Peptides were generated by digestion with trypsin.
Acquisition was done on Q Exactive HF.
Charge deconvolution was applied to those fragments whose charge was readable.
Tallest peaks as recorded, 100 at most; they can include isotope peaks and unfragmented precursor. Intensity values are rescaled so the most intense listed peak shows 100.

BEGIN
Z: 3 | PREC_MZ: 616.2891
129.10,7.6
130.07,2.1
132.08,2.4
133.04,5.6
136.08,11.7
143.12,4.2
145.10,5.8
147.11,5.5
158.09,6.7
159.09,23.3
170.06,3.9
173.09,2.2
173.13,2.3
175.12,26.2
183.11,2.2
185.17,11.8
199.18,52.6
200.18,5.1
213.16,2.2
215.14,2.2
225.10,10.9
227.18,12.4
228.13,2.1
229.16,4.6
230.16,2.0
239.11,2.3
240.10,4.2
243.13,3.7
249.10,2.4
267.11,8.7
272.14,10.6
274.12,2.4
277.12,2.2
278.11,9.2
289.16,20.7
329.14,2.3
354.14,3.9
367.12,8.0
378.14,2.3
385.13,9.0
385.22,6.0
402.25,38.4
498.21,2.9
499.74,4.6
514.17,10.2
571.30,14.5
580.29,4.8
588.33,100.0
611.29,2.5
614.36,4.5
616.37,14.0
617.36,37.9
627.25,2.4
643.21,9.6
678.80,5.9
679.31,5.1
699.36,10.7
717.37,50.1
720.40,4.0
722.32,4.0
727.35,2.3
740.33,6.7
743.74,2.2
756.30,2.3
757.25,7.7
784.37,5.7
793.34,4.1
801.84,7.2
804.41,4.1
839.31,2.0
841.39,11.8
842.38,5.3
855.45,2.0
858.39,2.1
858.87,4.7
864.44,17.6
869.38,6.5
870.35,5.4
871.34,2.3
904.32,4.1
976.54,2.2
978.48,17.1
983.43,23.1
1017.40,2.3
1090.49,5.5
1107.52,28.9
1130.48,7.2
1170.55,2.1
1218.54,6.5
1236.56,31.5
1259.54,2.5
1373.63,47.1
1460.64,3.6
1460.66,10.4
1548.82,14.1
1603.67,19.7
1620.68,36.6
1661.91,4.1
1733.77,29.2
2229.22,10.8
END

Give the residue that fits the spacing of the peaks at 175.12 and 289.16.
The distance between the peaks is 114.04, which fits the residue mass of asparagine (N), 114.04.

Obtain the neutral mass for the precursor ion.
Take the m/z, subtract 1.00728, multiply what remains by 3, and you get 1845.845 Da.

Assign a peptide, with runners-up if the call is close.
ILC(+57.02)SHEENFEWLNR
Est. probability: 0.99
Next best: none close

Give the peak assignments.
immonium C(cam) 133.04; y1-NH3+ 158.09; immonium W 159.09; y1+ 175.12; a2+ 199.18; a2+ iso1 200.18; SH internal 225.10; b2+ 227.18; LN internal 228.13; HE-CO internal 239.11; HE-H2O internal 249.10; HE internal 267.11; y2-NH3+ 272.14; LC(+57.02) internal 274.12; FE internal 277.12; y2+ 289.16; SHE internal 354.14; C(+57.02)SH-H2O internal 367.12; C(+57.02)SH internal 385.13; y3-NH3+ 385.22; y3+ 402.25; LC(+57.02)SH internal 498.21; C(+57.02)SHE internal 514.17; y4-NH3+ 571.30; y4+ 588.33; b5+ 611.29; y10-NH3++ 678.80; y10-NH3++ iso1 679.31; y5-H2O+ 699.36; y5+ 717.37; y11-NH3++ 722.32; b6+ 740.33; y12-H2O++ 801.84; a7+ 841.39; y13-H2O++ 858.39; y13-NH3++ 858.87; y6+ 864.44; b7+ 869.38; y7+ 978.48; b8+ 983.43; y8-NH3+ 1090.49; y8+ 1107.52; y9+ 1236.56; b10+ 1259.54; y10+ 1373.63; y11+ 1460.66; y12-NH3+ 1603.67; y12+ 1620.68; y13+ 1733.77